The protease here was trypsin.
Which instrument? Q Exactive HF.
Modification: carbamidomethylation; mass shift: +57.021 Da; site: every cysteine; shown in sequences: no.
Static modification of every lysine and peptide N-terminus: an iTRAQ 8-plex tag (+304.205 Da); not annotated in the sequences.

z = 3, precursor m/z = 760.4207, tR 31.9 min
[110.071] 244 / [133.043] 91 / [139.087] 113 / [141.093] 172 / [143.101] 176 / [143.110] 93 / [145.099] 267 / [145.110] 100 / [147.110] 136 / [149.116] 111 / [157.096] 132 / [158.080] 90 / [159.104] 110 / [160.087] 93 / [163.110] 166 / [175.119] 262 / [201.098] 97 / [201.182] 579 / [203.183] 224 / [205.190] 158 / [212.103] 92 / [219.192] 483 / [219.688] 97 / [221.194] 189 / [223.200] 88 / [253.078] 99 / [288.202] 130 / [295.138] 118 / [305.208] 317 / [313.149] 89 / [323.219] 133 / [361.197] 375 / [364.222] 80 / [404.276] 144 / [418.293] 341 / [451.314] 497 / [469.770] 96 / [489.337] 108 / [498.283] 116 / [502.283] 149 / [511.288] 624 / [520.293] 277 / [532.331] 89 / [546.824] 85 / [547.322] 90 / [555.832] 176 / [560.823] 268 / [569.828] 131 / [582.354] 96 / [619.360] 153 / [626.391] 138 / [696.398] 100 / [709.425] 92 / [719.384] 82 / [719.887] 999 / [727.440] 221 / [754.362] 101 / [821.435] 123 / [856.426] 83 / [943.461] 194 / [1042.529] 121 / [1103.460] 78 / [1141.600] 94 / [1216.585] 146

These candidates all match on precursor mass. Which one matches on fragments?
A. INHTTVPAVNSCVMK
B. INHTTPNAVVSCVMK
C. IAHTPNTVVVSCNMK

Option: C; peptide: IAHTPNTVVVSCNMK.

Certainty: secure
Peak annotations: 511.288 b7-H2O²⁺ | 451.314 y1 | 418.293 b1 | 305.208 cleaved tag | 520.293 b7²⁺ | 560.823 b8-H2O²⁺ | 110.071 immonium H | 727.440 b4 | 943.461 y5 | 619.360 b9²⁺ | 626.391 b3 | 569.828 b8²⁺ | 1042.529 y6 | 295.138 int. TPN-H2O | 489.337 b2 | 696.398 y3 | 582.354 y2 | 469.770 b6²⁺ | 1141.600 y7 | 709.425 b4-H2O | 133.043 immonium C(cam) | 313.149 int. TPN | 856.426 y4 | 719.384 y10-H2O²⁺ | 364.222 b4²⁺